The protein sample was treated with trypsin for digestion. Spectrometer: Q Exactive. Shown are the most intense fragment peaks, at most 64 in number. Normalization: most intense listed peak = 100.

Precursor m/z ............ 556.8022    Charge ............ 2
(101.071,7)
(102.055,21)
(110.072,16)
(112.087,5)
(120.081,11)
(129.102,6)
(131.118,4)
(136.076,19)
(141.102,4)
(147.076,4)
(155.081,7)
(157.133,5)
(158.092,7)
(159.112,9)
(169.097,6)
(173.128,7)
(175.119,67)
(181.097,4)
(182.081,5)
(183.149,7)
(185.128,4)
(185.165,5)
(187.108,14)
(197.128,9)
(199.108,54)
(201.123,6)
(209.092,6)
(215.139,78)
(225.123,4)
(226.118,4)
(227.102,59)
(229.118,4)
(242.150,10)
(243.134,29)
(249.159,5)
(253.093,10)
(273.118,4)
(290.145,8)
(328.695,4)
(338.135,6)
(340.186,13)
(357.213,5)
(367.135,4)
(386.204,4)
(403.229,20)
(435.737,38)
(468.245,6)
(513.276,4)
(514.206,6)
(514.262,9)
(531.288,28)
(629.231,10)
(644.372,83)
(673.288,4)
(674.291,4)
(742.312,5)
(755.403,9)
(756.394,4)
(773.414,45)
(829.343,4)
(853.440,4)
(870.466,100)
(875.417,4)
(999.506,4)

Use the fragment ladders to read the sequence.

Given a precursor m/z of 556.8022 and a charge of 2+, the neutral mass equals 1111.590 Da.

For the y series, read from the C-terminus and start from water plus a proton (19.018):
y1 175.119: +156.101 = R
y2 290.145: +115.026 = D
y3 403.229: +113.084 = L/I
y4 531.288: +128.059 = Q
y5 644.372: +113.084 = L/I
y6 773.414: +129.042 = E
y7 870.466: +97.052 = P
y8 999.506: +129.040 = E
What is left from the last y ion to MH+: 113.09 = L/I

b ladder (N-terminus first), start = proton (1.007):
b2 243.134: +242.127 = a gap that may be E + L/I, or K + N (this step gives no order)
b3 340.186: +97.052 = P

Peptide match IEPELQLDR; calc. mass 1111.587 Da. The mass differences alone cannot distinguish L from I.

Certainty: 99%
Identified fragments: immonium Q at 101.071, immonium E at 102.055, immonium R-NH3 at 112.087, y1-NH3+ at 158.092, y1+ at 175.119, internal-EP-CO at 199.108, internal-LD-CO at 201.123, internal-EP-H2O at 209.092, a2+ at 215.139, b2-H2O+ at 225.123, internal-EP at 227.102, internal-LD at 229.118, internal-LQ at 242.150, b2+ at 243.134, y2-NH3+ at 273.118, y2+ at 290.145, b3+ at 340.186, y3-NH3+ at 386.204, y3+ at 403.229, y7++ at 435.737, internal-PELQ at 468.245, y4-H2O+ at 513.276, y4-NH3+ at 514.262, y4+ at 531.288, y5+ at 644.372, y6-H2O+ at 755.403, y6-NH3+ at 756.394, y6+ at 773.414, y7-NH3+ at 853.440, y7+ at 870.466, y8+ at 999.506